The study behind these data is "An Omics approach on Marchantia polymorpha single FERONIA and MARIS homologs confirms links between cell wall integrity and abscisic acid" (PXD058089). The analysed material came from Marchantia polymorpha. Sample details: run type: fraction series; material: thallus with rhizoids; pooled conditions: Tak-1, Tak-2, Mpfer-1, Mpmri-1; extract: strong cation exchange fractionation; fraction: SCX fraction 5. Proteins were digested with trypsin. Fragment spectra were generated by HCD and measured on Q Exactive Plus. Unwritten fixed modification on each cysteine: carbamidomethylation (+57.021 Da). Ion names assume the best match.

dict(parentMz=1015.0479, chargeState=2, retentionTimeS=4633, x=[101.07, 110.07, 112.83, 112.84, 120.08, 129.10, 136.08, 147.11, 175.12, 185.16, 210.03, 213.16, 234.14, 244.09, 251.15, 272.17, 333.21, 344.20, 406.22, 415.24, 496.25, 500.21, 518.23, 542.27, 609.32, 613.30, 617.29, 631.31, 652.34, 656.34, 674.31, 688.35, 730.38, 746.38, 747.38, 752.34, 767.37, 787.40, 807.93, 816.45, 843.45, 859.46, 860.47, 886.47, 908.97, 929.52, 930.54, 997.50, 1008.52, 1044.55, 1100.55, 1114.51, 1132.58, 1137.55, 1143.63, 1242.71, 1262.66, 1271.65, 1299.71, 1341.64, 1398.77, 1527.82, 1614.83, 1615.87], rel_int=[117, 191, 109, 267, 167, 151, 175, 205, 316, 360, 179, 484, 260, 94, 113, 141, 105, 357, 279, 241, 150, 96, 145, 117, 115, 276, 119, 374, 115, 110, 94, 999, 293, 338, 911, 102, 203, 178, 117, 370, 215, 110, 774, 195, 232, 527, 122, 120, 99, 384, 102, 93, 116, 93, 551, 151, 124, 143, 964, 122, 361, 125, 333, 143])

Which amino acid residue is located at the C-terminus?
Lysine [K].

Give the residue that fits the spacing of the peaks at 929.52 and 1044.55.
The two peaks differ by 115.03; this matches aspartate (D), residue mass 115.03.

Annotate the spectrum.
| m/z | ion |
|---|---|
| 147.11 | y1 |
| 234.14 | y2 |
| 333.21 | y3 |
| 688.35 | y6 |
| 816.45 | y7 |
| 929.52 | y8 |
| 1044.55 | y9 |
| 1143.63 | y10 |
| 1242.71 | y11 |
| 1299.71 | y12 |
| 1398.77 | y13 |
| 1527.82 | y14 |
| 1614.83 | y15 |
| 807.93 | y15 2+ |
| 843.45 | y16 2+ |
| 908.97 | y17 2+ |
| 213.16 | b2 |
| 344.20 | b3 |
| 415.24 | b4 |
| 631.31 | b6 |
| 730.38 | b7 |
| 787.40 | b8 |
| 886.47 | b9 |
| 1100.55 | b11 |
| 129.10 | y1-H2O |
| 613.30 | b6-H2O |
| 185.16 | a2 |

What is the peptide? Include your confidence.
VIMASEVGVVDIKPEEVSK (confident)

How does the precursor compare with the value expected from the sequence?
The calculated m/z comes out at 1015.0479, for an error of 0.0 ppm.

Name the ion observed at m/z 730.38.
What appears at m/z 730.38 is b7, namely the first 7 residues (VIMASEV), charge 1+.

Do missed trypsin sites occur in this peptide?
Count: 0.

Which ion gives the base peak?
Peak at m/z 688.35, assigned y6: the last 6 residues (PEEVSK), charge 1+.